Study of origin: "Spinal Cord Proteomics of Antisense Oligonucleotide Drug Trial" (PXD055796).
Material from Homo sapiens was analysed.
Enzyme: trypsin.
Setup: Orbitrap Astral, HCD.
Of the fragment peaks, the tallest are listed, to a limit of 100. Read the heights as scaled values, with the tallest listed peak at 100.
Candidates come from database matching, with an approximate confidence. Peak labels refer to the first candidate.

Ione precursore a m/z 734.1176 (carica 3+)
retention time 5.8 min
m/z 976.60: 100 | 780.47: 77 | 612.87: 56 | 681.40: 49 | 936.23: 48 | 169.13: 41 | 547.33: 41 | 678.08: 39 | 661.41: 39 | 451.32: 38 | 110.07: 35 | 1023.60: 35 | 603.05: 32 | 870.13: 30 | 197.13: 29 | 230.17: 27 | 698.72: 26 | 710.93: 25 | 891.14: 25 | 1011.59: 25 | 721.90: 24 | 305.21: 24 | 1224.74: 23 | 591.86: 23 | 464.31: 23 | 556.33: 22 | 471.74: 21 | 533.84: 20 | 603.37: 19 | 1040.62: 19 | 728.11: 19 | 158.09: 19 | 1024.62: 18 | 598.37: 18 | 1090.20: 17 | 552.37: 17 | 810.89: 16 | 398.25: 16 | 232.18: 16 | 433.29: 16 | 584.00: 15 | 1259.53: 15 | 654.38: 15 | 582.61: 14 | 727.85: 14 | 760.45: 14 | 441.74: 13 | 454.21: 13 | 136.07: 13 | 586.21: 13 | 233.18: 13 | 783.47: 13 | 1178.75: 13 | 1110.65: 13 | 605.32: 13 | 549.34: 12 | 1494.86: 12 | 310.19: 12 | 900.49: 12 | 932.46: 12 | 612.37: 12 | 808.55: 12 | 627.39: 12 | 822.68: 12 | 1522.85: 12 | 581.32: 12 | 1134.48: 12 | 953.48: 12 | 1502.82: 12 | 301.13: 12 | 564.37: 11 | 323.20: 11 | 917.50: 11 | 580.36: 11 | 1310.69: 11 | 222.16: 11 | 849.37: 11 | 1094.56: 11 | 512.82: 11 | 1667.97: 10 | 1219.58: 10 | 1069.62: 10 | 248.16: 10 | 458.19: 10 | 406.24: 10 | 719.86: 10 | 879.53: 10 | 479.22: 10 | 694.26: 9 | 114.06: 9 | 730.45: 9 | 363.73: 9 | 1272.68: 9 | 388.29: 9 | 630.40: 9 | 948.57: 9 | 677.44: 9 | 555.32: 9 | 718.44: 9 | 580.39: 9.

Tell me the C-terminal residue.
That is lysine (K).

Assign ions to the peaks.
451.32: y1 +K(+304.21), 552.37: y2 +T, 681.40: y3 +E, 780.47: y4 +V, 976.60: y6 +PV, 808.55: b2 +(+304.21)-K(+304.21)A, 1024.62: b4 +TD, 512.82: b4^2, 556.33: b5^2 +S, 1224.74: b6 +L, 612.87: b6^2, 661.41: b7^2 +P, 710.93: b8^2 +V, 547.33: b5-H2O^2, 728.11: parent-H2O^3, 305.21: cleaved tag

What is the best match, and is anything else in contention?
(+304.21)-K(+304.21)ATDSLPVVETK(+304.21)
Assignment confidence: very high, 99%